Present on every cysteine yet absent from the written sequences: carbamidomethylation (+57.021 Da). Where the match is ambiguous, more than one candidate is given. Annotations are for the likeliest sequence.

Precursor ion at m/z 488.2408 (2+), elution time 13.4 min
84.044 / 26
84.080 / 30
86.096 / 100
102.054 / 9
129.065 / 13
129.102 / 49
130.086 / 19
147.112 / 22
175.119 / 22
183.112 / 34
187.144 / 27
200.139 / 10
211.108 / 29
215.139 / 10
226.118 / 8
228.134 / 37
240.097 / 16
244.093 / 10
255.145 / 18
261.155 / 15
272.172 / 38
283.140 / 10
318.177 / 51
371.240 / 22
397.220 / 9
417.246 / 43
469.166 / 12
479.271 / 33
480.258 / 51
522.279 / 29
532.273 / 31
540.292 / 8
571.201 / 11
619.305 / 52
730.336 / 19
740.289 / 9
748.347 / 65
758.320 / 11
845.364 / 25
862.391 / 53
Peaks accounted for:
Imm-E-H2O 84.044
Imm-K-NH3 84.080
Imm-L/I 86.096
Imm-E 102.054
y1-H2O 129.102
y1-NH3 130.086
y1 147.112
a2 200.139
b2-NH3 211.108
b2 228.134
int(NE) 244.093
y2 261.155
y3 318.177
y4 417.246
y5 532.273
y6 619.305
y7-H2O 730.336
y7 748.347
y8-NH3 845.364
y8 862.391
Assignment: LNESDVGNK (0.99)
Mods: none
Molecular formula: C39H66N12O17
Calculated monoisotopic mass: 974.4669 Da
Precursor mass error: +0.2 ppm
Explained intensity: 64%
Backbone bonds with an ion: 8 of 8
Precursor neutral mass: 974.467 Da
Order taken from the database: none

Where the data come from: In terms of species, the sample is from Lathyrus oleraceus. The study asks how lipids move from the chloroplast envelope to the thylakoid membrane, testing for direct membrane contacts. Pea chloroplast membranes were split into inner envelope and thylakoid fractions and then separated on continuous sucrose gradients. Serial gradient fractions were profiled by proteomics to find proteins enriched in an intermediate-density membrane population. Sample details: material: chloroplast membrane fraction; extract: sucrose gradient membrane fraction, in-gel tryptic digest. Digested with trypsin. Acquisition instrument: Orbitrap Eclipse.